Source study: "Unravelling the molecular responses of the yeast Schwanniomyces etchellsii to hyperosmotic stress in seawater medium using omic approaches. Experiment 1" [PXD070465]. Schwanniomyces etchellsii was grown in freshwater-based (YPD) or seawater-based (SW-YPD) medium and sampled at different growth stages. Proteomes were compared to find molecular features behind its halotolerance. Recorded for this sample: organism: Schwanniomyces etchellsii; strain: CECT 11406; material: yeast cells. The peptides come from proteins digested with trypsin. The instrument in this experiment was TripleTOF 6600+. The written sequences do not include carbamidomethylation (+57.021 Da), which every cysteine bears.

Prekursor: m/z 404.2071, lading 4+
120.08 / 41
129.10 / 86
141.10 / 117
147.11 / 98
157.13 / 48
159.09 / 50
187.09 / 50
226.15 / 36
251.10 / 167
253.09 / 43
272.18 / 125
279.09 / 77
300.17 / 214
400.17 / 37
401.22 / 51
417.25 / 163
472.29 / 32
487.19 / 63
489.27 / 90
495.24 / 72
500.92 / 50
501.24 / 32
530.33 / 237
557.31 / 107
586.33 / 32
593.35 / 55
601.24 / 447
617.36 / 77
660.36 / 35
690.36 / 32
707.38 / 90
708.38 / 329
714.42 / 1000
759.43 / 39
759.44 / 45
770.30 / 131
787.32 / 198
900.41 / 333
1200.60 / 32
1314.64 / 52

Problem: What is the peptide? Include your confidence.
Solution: LWNSFHDPKNVEK
Reliability: 99%

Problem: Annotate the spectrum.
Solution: y6 (714.42) | b7 (900.41) | b2 (300.17) | a2 (272.18) | y1 (147.11) | y4 (489.27) | y1-H2O (129.10) | y5 (617.36) | y11 (1314.64) | imm(W) (159.09) | y12+++ (500.92) | HD internal (253.09) | imm(F) (120.08) | FHD internal (400.17) | PK internal (226.15) | b4 (501.24) | y10 (1200.60)

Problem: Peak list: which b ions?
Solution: b2, b4 and b7.